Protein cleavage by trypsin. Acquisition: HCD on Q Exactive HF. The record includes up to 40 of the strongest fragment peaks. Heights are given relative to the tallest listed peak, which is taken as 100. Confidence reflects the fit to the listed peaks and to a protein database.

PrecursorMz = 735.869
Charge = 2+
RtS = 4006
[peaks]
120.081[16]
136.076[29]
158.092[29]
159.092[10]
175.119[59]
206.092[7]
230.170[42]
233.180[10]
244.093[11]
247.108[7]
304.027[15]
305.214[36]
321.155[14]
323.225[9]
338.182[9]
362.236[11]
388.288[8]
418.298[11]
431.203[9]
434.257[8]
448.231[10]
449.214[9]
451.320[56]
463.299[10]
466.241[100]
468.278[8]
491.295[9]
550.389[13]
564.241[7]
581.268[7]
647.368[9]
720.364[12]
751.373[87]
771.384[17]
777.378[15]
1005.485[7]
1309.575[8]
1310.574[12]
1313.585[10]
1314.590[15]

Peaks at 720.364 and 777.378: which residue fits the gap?
The spacing of 57.014 matches glycine (G), whose residue mass is 57.021.

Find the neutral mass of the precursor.
Mass (neutral) 1469.723 Da, computed as (m/z − 1.00728) × 2.

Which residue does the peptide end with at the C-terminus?
Arginine, R.

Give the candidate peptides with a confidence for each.
1) [TMTpro]-WNDGLDQYR [99%]

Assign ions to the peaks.
136.076  imm(Y)
158.092  y1-NH3
159.092  imm(W)
175.119  y1
244.093  internal DQ
305.214  tag ion
321.155  y2-NH3
338.182  y2
448.231  y3-H2O
449.214  y3-NH3
463.299  a1
466.241  y3
491.295  b1
564.241  y4-NH3
581.268  y4
720.364  b3
751.373  y6
777.378  b4

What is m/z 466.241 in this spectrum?
That's y3 at m/z 466.241, in other words the last 3 residues (QYR), charge 1+.

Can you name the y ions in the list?
y1, y2, y3, y4 and y6.

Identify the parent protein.
Bifunctional 3'-phosphoadenosine 5'-phosphosulfate synthase 1 (Papss1, A0A0G2K0L0), residues 389 to 397; number of other genes with the same peptide: 3.